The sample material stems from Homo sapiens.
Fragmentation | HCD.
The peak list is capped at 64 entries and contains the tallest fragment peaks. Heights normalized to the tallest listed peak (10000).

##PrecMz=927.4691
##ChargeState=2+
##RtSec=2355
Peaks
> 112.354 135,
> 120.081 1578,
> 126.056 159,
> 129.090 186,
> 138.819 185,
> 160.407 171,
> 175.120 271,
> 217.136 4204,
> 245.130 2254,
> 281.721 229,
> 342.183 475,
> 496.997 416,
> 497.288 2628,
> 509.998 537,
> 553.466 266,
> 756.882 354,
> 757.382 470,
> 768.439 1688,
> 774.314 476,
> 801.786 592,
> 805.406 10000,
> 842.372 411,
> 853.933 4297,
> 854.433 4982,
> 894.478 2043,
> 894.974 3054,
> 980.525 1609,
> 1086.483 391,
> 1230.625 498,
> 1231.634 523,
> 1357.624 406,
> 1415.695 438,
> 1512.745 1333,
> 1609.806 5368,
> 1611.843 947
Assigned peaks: 175.120 (y1 +R) | 497.288 (y4 +PPQ) | 768.439 (y7 +SAL) | 980.525 (y9 +PD) | 1230.625 (y11 +SY) | 1415.695 (y13 +GQ) | 1512.745 (y14 +P) | 756.882 (y14++) | 1609.806 (y15 +P) | 805.406 (y15++) | 853.933 (y16++ +P) | 245.130 (b2 +FP) | 342.183 (b3 +P) | 1086.483 (b10) | 217.136 (a2) | 120.081 (imm(F)) | 757.382 (y14++ iso1) | 854.433 (y16++ iso1) | 1231.634 (y11 iso1)
ID: FPPPGQSYPDSALPPQR
Conf.: 0.99
Formula: C85H124N22O25 | Precursor mass error: +6.9 ppm | Matched intensity: 81% | Bonds covered: 9 of 16 | Neutral mass: 1852.924 Da